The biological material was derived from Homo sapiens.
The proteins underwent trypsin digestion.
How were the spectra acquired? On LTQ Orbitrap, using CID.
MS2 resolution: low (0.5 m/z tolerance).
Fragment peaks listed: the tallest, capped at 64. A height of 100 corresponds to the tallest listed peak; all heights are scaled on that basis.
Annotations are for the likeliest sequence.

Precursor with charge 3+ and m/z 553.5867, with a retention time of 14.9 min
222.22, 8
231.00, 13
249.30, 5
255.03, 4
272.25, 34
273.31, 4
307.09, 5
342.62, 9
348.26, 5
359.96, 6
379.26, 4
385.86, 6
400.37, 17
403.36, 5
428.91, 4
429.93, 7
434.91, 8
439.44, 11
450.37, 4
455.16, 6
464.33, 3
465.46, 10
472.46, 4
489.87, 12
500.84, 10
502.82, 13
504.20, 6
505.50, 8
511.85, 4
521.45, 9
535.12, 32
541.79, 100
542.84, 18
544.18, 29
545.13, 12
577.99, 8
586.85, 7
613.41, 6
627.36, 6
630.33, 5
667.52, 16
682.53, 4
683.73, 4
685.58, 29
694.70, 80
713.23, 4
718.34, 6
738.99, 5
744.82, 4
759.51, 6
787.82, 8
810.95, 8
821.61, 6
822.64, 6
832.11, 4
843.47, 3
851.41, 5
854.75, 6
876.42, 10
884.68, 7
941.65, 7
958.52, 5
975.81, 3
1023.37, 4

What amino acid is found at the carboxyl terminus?
Arginine, written R.

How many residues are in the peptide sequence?
It contains 17 residues.

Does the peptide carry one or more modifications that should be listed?
No, there is none to report.

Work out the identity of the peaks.
272.25 y2
400.37 y3
544.18 y5
718.34 y7
586.85 b13(2+)
630.33 b14(2+)
694.70 b15(2+)
577.99 b13-18(2+)
545.13 y5 13C

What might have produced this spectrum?
DHTSTAVGDGSSGSQPR
Confidence: 99%